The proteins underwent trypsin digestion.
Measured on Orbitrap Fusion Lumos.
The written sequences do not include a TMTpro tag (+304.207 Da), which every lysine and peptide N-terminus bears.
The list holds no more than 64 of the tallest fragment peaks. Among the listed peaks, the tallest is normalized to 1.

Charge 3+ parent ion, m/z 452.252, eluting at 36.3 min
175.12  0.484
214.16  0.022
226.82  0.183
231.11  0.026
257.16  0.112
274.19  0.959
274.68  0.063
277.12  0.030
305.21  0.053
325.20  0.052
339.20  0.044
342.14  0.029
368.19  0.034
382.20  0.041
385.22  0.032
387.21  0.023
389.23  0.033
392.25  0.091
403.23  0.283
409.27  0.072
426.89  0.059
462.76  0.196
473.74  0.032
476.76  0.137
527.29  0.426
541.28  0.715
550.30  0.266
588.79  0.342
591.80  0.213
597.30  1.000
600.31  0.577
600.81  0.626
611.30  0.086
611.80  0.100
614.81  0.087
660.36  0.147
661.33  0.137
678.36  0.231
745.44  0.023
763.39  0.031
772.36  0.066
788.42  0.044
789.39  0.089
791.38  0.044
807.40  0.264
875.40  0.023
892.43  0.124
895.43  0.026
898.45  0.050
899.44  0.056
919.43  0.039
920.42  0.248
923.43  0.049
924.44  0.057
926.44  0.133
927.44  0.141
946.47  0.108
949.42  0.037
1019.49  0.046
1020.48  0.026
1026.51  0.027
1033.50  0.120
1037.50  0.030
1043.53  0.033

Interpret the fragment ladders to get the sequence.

Precursor m/z 452.252 at 3+ works out to 1353.734 Da neutral mass.

Reading the y ions from the C-terminus, with water plus a proton (19.018) as the start:
y1 175.12: +156.10 = R
y2 274.19: +99.07 = V
y3 403.23: +129.04 = E
y4 550.30: +147.07 = F
y5 678.36: +128.06 = Q
y6 807.40: +129.04 = E
Last y ion to whole peptide (MH+): 547.34 = possibly R + S, after taking off the terminal +304.21

Reading, N- to C-terminus: (547.34 Da)EQFEVR (unresolved stretches are given as masses).

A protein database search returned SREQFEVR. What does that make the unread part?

547.34: [TMTpro]-SR, 547.340 by calculation
Its calculated mass is 1353.733 Da, and the precursor gives 1353.734.

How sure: 99%
Ions assigned: 175.12: y(1), 257.16: y(2)-17, 274.19: y(2), 274.68: b(2)(2+), 277.12: internal FE, 305.21: tag ion, 339.20: b(3)(2+), 385.22: y(3)-18, 392.25: b(1), 403.23: y(3), 473.74: y(7)-17(2+), 476.76: b(5)(2+), 541.28: b(6)(2+), 550.30: y(4), 660.36: b(3)-17, 661.33: y(5)-17, 678.36: y(5), 788.42: b(4)-17, 789.39: y(6)-18, 807.40: y(6), 946.47: y(7)-17